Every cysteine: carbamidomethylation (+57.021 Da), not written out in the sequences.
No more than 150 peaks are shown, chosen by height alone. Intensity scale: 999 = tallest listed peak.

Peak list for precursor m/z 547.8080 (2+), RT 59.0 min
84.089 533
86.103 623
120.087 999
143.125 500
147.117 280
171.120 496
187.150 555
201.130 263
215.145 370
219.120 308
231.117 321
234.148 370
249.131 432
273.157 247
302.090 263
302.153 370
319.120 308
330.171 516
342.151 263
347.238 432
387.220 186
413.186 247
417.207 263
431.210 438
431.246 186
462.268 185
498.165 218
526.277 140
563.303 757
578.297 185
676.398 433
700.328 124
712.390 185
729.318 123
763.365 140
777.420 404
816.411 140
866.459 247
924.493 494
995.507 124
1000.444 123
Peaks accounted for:
y1 +K: 147.12
y2 +S: 234.15
y3 +I: 347.24
y4 +D: 462.27
y5 +T: 563.30
y6 +I: 676.40
y7 +T: 777.42
y8 +F: 924.49
y9 +A: 995.51
b2 +VA: 171.12
y5-H2O^2: 273.16
y6-NH3^2: 330.17
a2: 143.13
internal TDIS: 417.21
ID: VAFTITDISK 99%
Mass error: -0.4 ppm
Intensity explained: 40%
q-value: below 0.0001
Measured neutral mass: 1093.601 Da
Order not shown by the fragments: none

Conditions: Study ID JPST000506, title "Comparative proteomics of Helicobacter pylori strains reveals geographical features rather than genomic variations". Recorded for this sample: organism: Helicobacter pylori. Protease for the digest: trypsin.